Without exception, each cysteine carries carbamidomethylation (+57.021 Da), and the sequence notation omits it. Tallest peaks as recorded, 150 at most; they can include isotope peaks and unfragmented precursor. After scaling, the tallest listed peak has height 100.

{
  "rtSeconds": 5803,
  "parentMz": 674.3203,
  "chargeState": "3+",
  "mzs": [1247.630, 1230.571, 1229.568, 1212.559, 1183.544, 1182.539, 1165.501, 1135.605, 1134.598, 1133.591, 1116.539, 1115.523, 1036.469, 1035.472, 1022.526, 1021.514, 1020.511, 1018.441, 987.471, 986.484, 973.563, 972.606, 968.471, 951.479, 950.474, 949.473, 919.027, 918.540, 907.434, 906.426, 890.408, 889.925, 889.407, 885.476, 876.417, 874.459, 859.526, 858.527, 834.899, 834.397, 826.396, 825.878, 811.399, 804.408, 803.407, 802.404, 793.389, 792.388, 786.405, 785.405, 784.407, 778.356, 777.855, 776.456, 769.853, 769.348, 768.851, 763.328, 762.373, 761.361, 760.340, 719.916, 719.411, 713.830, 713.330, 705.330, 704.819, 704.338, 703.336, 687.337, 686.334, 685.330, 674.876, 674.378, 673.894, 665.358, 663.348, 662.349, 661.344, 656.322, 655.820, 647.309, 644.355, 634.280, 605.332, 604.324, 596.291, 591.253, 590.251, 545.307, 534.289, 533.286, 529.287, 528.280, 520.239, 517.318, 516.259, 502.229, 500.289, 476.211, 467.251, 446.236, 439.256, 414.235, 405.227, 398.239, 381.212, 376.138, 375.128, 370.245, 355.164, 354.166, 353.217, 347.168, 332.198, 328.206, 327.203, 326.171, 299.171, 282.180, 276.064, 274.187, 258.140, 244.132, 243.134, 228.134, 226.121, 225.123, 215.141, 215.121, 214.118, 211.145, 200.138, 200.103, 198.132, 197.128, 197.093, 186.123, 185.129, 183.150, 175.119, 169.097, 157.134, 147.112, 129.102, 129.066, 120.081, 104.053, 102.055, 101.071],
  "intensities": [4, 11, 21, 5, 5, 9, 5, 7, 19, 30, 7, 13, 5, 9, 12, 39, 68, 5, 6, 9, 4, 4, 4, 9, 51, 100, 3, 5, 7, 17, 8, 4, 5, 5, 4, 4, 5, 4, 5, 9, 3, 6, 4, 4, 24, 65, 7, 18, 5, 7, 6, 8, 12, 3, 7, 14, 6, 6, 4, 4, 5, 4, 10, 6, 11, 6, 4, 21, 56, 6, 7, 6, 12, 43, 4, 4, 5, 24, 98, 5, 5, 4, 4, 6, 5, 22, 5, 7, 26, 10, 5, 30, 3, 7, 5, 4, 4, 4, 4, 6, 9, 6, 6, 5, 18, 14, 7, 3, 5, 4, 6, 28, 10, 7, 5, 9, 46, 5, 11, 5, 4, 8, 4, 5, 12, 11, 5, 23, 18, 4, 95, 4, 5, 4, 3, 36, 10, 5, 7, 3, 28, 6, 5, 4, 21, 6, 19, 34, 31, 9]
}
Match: EIE(-h2o)LEDKFENMGAQMVR [70%] / EIELE(-h2o)DKFENMGAQMVR [10%] / EIELED(-h2o)KFENMGAQMVR [5%]
The site of the modification is ambiguous.
Neutral mass: 2019.939 Da
What each peak is for the first candidate: 101.071 immonium Q, 102.055 a1, 104.053 immonium M, 120.081 immonium F, 129.066 internal GA, 175.119 y1, 200.103 internal AQ, 215.141 a2, 225.123 b2-H2O, 243.134 b2, 274.187 y2, 326.171 a3, 354.166 b3, 405.227 y3, 439.256 a4, 467.251 b4, 516.259 y4-NH3, 520.239 internal EDKF, 533.286 y4, 534.289 y4 M+1, 596.291 b5, 604.324 y5, 605.332 y5 M+1, 647.309 y11-NH3++, 655.820 y11++, 656.322 y11++ M+1, 661.344 y6, 662.349 y6 M+1, 663.348 y6 M+2, 704.819 y12-NH3++, 713.330 y12++, 713.830 y12++ M+1, 768.851 y13-H2O++, 769.348 y13-NH3++, 769.853 y13-NH3++ M+1, 777.855 y13++, 778.356 y13++ M+1, 792.388 y7, 793.389 y7 M+1, 825.878 y14-NH3++, 834.397 y14++, 834.899 y14++ M+1, 889.407 y8-NH3, 906.426 y8, 907.434 y8 M+1, 968.471 b8-H2O, 986.484 b8, 1018.441 y9-NH3, 1035.472 y9, 1036.469 y9 M+1, 1115.523 b9, 1182.539 y10, 1183.544 y10 M+1, 1229.568 b10, 1230.571 b10 M+1

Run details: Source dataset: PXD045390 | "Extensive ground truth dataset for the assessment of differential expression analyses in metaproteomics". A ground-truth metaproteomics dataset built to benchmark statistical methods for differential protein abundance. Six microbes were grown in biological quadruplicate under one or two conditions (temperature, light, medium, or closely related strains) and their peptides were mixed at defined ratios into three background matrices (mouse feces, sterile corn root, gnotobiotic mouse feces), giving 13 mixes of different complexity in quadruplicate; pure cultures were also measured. The digesting enzyme was trypsin. The instrument was Orbitrap Exploris 480, and the fragmentation method was HCD.